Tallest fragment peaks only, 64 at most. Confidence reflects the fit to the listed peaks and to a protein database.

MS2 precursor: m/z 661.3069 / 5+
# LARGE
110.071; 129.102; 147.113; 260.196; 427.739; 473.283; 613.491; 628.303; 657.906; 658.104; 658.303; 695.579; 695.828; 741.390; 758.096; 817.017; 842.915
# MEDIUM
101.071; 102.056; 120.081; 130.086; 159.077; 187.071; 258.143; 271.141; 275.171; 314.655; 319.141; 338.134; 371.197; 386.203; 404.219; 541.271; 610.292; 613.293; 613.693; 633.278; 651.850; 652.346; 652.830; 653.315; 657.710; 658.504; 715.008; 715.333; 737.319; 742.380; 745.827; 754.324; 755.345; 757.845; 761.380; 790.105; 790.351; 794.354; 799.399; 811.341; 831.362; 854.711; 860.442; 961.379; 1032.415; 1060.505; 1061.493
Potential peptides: {"[Gln->pyro-Glu]-QEPWHGENAKGESGQSTNREQDLLSHEQK": "99%"}
Modified residues: cyclisation to pyroglutamate on the N-terminus; Calculated monoisotopic mass: 3301.4984 Da; Precursor error: -0.1 ppm; Matched intensity: 65%; Backbone bonds with an ion: 13 of 28; Protein's organism: Homo sapiens; Order not fixed by the main ion series: Q1-E2, W4-N8, G11-Q15, T17-D22, H26-E27
Labelled peaks:
101.071	Q immonium
102.056	E immonium
110.071	H immonium
129.102	y1-H2O
130.086	y1-NH3
147.113	y1
159.077	int GE-CO
187.071	int GE
258.143	y2-NH3
271.141	y4^2
275.171	y2
314.655	y5^2
338.134	b3
371.197	y6^2
386.203	y3-H2O
427.739	y7^2
541.271	y4
610.292	y5-H2O
613.293	y27^5
613.491	y27^5 13C
613.693	y27^5 13C2
628.303	y5
657.710	prec-H2O^5
657.906	prec-NH3^5
658.104	prec-NH3^5 13C
658.303	prec-NH3^5 13C2
658.504	prec-NH3^5 13C3
715.008	y19^3
741.390	y6
799.399	y13^2
817.017	b22^3
842.915	y14^2
854.711	b23^3
961.379	b8
1032.415	b9

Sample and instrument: The origin of the sample is Homo sapiens. Sample conditions: material: ejaculated spermatozoa. Cleavage enzyme: trypsin. The experiment used HCD for fragmentation.